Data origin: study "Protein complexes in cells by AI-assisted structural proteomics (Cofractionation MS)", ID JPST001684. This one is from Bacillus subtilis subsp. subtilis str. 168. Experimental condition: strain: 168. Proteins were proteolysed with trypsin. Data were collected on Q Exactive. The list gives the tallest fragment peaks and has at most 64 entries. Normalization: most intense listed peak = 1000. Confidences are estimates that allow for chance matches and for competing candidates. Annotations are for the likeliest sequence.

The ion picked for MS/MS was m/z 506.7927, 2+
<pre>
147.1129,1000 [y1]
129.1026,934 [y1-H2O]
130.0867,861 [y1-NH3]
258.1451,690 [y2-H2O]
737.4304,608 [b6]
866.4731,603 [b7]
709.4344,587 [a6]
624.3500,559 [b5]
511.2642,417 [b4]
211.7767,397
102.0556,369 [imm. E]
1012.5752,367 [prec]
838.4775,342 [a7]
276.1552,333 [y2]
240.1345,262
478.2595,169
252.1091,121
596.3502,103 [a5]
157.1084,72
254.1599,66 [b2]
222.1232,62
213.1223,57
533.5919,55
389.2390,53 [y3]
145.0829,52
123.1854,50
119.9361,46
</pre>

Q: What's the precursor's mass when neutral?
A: 1011.571 Da, obtained as 2 × (m/z − 1.00728).

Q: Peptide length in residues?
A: It contains 8 residues.

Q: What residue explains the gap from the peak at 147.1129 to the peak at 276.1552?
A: The observed gap, 129.0423, agrees with the residue mass of glutamate (E), 129.0426.

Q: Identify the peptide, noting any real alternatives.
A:
1. RPQELIEK | confident

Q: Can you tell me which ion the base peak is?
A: The m/z 147.1129 peak is y1, meaning the last residue (K), charge 1+.

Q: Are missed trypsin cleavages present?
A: No missed cleavages.